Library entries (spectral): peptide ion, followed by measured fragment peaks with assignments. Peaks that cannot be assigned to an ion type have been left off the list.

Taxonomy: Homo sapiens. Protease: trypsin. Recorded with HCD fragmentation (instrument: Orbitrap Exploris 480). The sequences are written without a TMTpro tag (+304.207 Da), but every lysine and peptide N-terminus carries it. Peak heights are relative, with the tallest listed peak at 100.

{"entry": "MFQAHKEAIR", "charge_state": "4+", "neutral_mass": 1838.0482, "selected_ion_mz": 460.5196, "masses": [110.071, 112.087, 120.081, 158.093, 175.119, 271.177, 288.203, 305.215, 359.240, 408.260, 436.255, 488.283, 529.325, 555.328, 564.844, 583.323, 683.388, 702.408, 711.382, 782.419], "heights": [100, 4, 63, 5, 32, 4, 13, 31, 11, 12, 53, 17, 10, 5, 7, 23, 4, 4, 16, 8], "assignment": ["immonium H", "immonium R-NH3", "immonium F", "y1-NH3", "y1", "y2-NH3", "y2", "whole tag", "y3", "a1", "b1", "y4", "y6++", "a2", "y7++", "b2", "a3", "y9++", "b3", "b4"]}
Match probability: 0.99